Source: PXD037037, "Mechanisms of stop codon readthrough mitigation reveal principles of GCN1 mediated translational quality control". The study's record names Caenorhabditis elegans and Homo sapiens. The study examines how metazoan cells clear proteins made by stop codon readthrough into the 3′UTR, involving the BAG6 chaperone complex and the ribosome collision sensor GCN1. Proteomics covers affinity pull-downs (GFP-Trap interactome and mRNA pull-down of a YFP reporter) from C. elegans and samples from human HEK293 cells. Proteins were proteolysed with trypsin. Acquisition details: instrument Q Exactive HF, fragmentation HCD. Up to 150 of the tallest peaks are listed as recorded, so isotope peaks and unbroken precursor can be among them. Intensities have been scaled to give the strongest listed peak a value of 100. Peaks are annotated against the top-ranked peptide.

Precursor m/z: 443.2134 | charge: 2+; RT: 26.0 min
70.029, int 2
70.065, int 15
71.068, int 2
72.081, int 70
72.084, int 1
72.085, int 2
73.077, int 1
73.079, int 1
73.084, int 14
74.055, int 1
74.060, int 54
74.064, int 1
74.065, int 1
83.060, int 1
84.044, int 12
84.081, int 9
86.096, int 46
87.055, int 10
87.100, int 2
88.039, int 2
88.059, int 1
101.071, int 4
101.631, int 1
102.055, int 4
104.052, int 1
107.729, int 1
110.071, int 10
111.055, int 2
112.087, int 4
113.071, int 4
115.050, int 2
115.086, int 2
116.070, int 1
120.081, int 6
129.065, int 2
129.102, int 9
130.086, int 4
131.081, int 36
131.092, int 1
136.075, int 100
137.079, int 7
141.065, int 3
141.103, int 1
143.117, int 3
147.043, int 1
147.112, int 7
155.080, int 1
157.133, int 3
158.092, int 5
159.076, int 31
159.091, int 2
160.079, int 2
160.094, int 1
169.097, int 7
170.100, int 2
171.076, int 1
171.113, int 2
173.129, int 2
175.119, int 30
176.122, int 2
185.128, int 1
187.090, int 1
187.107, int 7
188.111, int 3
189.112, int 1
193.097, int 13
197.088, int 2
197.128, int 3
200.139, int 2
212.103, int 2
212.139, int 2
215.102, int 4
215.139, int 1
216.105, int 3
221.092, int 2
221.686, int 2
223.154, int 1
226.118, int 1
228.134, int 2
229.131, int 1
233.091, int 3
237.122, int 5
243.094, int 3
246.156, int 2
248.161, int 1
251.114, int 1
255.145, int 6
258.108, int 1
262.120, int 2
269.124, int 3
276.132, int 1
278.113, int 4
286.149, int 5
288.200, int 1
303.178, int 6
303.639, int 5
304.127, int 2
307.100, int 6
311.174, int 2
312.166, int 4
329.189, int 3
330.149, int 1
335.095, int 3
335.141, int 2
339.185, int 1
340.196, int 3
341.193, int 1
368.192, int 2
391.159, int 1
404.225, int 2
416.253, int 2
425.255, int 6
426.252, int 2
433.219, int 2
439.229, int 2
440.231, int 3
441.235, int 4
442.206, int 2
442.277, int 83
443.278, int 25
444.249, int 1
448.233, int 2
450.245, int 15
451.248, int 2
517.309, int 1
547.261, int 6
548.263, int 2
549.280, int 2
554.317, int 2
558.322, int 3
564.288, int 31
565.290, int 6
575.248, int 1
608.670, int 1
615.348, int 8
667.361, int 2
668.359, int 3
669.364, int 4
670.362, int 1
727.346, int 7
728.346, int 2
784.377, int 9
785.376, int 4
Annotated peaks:
m/z 175.119: y1
m/z 303.178: y2
m/z 450.245: y3
m/z 564.288: y4
m/z 727.346: y5
m/z 784.377: y6
m/z 159.076: b2
m/z 158.092: y1-NH3
m/z 286.149: y2-NH3
m/z 433.219: y3-NH3
m/z 547.261: y4-NH3
m/z 141.065: b2-H2O
m/z 304.127: b3-H2O
m/z 74.060: a1
m/z 131.081: a2
m/z 193.097: GY-CO internal
m/z 221.092: GY internal
m/z 262.120: NF internal
m/z 276.132: FQ internal
m/z 278.113: YN internal
m/z 84.044: imm(Q-NH3)
m/z 87.055: imm(N)
m/z 101.071: imm(Q)
m/z 112.087: imm(R-NH3)
m/z 120.081: imm(F)
m/z 136.075: imm(Y)
m/z 88.059: imm(N) 13C
m/z 137.079: imm(Y) 13C
m/z 160.079: b2 13C
m/z 176.122: y1 13C
m/z 451.248: y3 13C
m/z 548.263: y4-NH3 13C
m/z 565.290: y4 13C
m/z 728.346: y5 13C
m/z 785.376: y6 13C
Candidate: TGYNFQR 0.99
PTMs: none
Monoisotopic mass: 884.4141 Da
Precursor mass error: -2.1 ppm
Explained intensity: 45%
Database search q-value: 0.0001
Organism: Homo sapiens
Measured neutral mass: 884.412 Da
Order not shown by the fragments: none